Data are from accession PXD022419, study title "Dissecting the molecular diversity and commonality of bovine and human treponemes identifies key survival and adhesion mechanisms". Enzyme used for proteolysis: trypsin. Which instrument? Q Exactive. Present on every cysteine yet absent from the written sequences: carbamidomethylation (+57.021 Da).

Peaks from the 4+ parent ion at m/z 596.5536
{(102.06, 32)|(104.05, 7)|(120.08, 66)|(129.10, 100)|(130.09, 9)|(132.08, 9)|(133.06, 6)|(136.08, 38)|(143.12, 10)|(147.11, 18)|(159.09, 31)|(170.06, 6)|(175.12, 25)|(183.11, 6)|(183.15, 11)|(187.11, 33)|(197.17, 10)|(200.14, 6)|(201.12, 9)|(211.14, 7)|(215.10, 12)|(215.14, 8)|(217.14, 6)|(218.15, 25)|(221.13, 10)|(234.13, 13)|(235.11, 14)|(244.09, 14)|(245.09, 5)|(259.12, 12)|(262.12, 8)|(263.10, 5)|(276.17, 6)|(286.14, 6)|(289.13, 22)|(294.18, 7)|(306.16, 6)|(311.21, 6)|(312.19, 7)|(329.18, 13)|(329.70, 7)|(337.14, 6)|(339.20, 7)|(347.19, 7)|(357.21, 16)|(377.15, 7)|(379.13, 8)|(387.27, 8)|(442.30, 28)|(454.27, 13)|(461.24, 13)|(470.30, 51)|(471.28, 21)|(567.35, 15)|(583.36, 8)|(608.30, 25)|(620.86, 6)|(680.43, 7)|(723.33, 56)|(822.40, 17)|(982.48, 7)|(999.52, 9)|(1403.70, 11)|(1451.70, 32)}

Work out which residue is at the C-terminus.
Lysine (K)

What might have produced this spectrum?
{"KLDIPLTFKDCTEVDFNEAK": "firm, 99%"}

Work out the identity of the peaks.
- immonium E, 102.06
- immonium F, 120.08
- y1-H2O, 129.10
- y1-NH3, 130.09
- y1, 147.11
- y2-H2O, 200.14
- y2-NH3, 201.12
- y2, 218.15
- internal PLT-H2O, 294.18
- internal PLT, 312.19
- y3-H2O, 329.18
- b3-H2O, 339.20
- y3, 347.19
- b3, 357.21
- internal DFN, 377.15
- a4, 442.30
- y4, 461.24
- b4, 470.30
- b5, 567.35
- y5, 608.30
- b6, 680.43
- y6, 723.33
- y7, 822.40

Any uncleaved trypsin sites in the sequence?
Yes, 2; the enzyme did not cut after K1 and K9.